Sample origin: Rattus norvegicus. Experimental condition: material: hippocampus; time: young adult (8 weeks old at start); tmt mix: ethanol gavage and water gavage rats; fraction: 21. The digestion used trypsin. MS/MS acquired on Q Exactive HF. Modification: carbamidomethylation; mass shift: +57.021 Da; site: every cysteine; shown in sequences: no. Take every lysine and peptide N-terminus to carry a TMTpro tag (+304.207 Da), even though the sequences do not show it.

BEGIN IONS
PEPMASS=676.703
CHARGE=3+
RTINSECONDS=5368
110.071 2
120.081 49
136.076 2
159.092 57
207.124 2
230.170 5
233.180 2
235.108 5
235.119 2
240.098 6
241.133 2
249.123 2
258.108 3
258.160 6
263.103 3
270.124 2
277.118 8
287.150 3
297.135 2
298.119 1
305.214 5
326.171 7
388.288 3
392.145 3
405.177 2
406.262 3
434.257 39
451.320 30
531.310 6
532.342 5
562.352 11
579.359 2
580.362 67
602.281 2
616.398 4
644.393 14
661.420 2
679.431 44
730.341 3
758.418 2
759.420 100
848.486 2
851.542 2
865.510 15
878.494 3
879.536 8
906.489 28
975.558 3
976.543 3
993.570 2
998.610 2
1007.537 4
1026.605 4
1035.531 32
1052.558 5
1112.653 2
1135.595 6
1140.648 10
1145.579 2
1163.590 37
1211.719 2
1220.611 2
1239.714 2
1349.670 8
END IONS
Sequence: EPLDFEQWVEK [confident, 99%]
Modified residues: only the fixed ones | Chemical formula: C82[13C]14H144N16[15N]4O27 | Monoisotopic mass: 2027.0861 Da | From protein: Intraflagellar transport 25 (Ift25, B1WC57) | Location: 166-176 | Species: Rattus norvegicus | Residues whose order the peaks leave open: none
Fragment matches: {"Imm-F": 120.081, "Imm-W": 159.092, "int DF-CO": 235.108, "int EQ-H2O": 240.098, "int FE-CO": 249.123, "int EQ": 258.108, "int DF": 263.103, "int FE": 277.118, "tag ion": 305.214, "int PLD": 326.171, "int DFE": 392.145, "int FEQ": 405.177, "a1": 406.262, "b1": 434.257, "y1": 451.320, "b2": 531.310, "y2-H2O": 562.352, "y2": 580.362, "int PLDFE": 602.281, "a3": 616.398, "b3": 644.393, "y3-H2O": 661.420, "y3": 679.431, "int PLDFEQ": 730.341, "b4": 759.420, "y4-NH3": 848.486, "y4": 865.510, "a5": 878.494, "b5": 906.489, "y5-H2O": 975.558, "y5-NH3": 976.543, "y5": 993.570, "a6": 1007.537, "b6": 1035.531, "a7": 1135.595, "b7-H2O": 1145.579, "b7": 1163.590, "b8": 1349.670}